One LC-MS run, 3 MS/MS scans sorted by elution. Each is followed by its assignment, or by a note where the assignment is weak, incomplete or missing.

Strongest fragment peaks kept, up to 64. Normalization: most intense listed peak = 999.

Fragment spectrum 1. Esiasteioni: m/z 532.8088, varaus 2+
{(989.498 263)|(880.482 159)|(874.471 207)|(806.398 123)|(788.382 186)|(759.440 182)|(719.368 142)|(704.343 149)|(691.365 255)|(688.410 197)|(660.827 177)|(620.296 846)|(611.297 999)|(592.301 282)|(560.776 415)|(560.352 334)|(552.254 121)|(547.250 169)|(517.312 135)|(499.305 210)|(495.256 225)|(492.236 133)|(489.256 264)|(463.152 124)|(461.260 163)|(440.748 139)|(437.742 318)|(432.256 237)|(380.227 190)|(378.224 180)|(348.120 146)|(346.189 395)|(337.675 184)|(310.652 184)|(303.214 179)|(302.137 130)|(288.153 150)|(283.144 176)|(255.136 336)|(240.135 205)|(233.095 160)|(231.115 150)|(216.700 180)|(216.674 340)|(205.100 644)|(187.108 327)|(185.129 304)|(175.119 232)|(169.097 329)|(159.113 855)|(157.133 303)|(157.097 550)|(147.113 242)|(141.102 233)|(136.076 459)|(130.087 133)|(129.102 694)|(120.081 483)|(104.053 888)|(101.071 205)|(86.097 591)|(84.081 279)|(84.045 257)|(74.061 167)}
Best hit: not identified
Measured neutral mass: 1063.603 Da

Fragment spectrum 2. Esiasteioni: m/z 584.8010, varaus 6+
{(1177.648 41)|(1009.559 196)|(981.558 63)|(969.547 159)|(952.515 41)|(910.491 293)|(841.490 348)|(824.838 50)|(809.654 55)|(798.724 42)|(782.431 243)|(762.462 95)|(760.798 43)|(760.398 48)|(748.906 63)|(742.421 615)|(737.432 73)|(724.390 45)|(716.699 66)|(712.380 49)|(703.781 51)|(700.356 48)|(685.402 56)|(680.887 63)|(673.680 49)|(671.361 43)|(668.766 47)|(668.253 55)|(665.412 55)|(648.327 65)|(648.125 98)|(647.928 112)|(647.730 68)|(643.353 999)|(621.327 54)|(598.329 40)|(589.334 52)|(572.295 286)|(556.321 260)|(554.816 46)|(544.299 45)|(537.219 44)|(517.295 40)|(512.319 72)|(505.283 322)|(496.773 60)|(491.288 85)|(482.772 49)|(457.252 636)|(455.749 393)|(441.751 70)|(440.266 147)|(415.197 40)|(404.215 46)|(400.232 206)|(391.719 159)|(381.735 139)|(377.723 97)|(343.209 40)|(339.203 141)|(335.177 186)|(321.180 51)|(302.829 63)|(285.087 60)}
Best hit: VGIPQEHVDHDDFDANQLLNKINEPPKPAPR (prob. 60%)
Measured neutral mass: 3502.762 Da
Explained peaks:
{(1177.648 41) <?>|(1009.559 196) <?>|(981.558 63) <?>|(969.547 159) <?>|(952.515 41) <?>|(910.491 293) <?>|(841.490 348) <?>|(824.838 50) <?>|(809.654 55) <?>|(798.724 42) <?>|(782.431 243) <?>|(762.462 95) <y(7)>|(760.798 43) <?>|(760.398 48) <?>|(748.906 63) <?>|(742.421 615) <?>|(737.432 73) <y(13)^2>|(724.390 45) <?>|(716.699 66) <?>|(712.380 49) <?>|(703.781 51) <?>|(700.356 48) <?>|(685.402 56) <?>|(680.887 63) <y(12)^2>|(673.680 49) <?>|(671.361 43) <?>|(668.766 47) <?>|(668.253 55) <?>|(665.412 55) <y(6)>|(648.327 65) <?>|(648.125 98) <?>|(647.928 112) <?>|(647.730 68) <?>|(643.353 999) <?>|(621.327 54) <?>|(598.329 40) <?>|(589.334 52) <?>|(572.295 286) <?>|(556.321 260) <?>|(554.816 46) <?>|(544.299 45) <?>|(537.219 44) <?>|(517.295 40) <?>|(512.319 72) <?>|(505.283 322) <?>|(496.773 60) <?>|(491.288 85) <?>|(482.772 49) <?>|(457.252 636) <?>|(455.749 393) <?>|(441.751 70) <?>|(440.266 147) <y(4)>|(415.197 40) <?>|(404.215 46) <?>|(400.232 206) <?>|(391.719 159) <?>|(381.735 139) <y(7)^2>|(377.723 97) <?>|(343.209 40) <y(3)>|(339.203 141) <?>|(335.177 186) <?>|(321.180 51) <?>|(302.829 63) <?>|(285.087 60) <?>}
Probably mixed in: GGRGPFPLQVVSVGGPAR [z=3] - y(4) 400.232, y(5) 457.252, y(6) 556.321, b(6) 572.295, y(7) 643.353, y(8) 742.421, b(8) 782.431, y(9) 841.490, b(9) 910.491, y(10) 969.547, b(10) 1009.559

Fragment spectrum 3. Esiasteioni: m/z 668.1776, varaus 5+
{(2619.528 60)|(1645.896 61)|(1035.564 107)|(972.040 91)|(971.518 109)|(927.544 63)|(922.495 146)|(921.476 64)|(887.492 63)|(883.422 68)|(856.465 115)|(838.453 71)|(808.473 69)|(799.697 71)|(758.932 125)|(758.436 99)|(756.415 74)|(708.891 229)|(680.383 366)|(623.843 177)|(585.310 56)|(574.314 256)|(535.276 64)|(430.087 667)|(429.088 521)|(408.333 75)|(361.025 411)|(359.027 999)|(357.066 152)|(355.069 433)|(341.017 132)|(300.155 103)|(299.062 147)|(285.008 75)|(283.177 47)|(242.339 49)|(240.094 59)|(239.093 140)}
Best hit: KEVVEAVTIVETPPMVVVGIVGYVETPRGLR (prob. 60%)
Measured neutral mass: 3335.852 Da
Explained peaks:
{(2619.528 60) <?>|(1645.896 61) <?>|(1035.564 107) <?>|(972.040 91) <?>|(971.518 109) <?>|(927.544 63) <y(8)>|(922.495 146) <?>|(921.476 64) <?>|(887.492 63) <?>|(883.422 68) <?>|(856.465 115) <b(8)>|(838.453 71) <b(8)-H2O>|(808.473 69) <?>|(799.697 71) <?>|(758.932 125) <y(14)^2 isotope>|(758.436 99) <y(14)^2>|(756.415 74) <?>|(708.891 229) <y(13)^2>|(680.383 366) <y(12)^2>|(623.843 177) <y(11)^2>|(585.310 56) <b(5)>|(574.314 256) <y(10)^2>|(535.276 64) <?>|(430.087 667) <?>|(429.088 521) <?>|(408.333 75) <?>|(361.025 411) <?>|(359.027 999) <?>|(357.066 152) <?>|(355.069 433) <?>|(341.017 132) <?>|(300.155 103) <?>|(299.062 147) <?>|(285.008 75) <?>|(283.177 47) <?>|(242.339 49) <?>|(240.094 59) <?>|(239.093 140) <?>}

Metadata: Sample: Mus musculus. Recorded for this sample: strain: NRAS-mutated mouse melanoma cells; material: cultured melanoma cells; medium: HAM F-12 with 10% fetal bovine serum; extract: anti-ARAF immunoprecipitation, on-bead tryptic digest. The protein sample was treated with trypsin for digestion. These are HCD spectra acquired on Q Exactive HF-X.